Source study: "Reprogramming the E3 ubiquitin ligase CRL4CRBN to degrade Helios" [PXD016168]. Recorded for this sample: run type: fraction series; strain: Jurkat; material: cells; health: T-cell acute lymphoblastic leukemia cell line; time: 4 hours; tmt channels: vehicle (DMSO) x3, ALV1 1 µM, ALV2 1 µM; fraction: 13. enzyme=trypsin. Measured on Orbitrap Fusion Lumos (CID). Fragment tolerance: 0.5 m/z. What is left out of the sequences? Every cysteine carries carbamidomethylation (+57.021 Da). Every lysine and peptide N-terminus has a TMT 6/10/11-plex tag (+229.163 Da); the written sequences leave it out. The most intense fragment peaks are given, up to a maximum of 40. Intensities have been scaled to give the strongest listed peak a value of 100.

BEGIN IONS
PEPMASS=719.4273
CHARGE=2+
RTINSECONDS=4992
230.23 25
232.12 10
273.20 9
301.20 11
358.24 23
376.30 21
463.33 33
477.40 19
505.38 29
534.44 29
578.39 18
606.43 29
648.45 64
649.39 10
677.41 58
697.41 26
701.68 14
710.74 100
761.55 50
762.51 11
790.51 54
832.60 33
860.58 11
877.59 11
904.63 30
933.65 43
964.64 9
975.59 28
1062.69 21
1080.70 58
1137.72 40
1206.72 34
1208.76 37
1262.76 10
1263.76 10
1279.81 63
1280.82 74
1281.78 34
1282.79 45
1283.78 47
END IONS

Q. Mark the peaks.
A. {"precursor-H2O(2+)": 710.74, "y4": 648.45, "y8": 1080.70, "b5": 677.41, "b6": 790.51, "y5": 761.55, "y7": 933.65, "y9": 1137.72, "y2": 463.33, "y6": 832.60, "b7": 904.63, "b3": 505.38, "y3": 534.44, "b4": 606.43, "b8": 975.59, "b2": 358.24, "b9": 1062.69, "y1": 376.30, "a3": 477.40, "a4": 578.39, "y5 M+1": 762.51, "b1": 301.20, "y4 M+1": 649.39, "a1": 273.20}

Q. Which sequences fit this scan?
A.
1. AGFTALNASK (99%)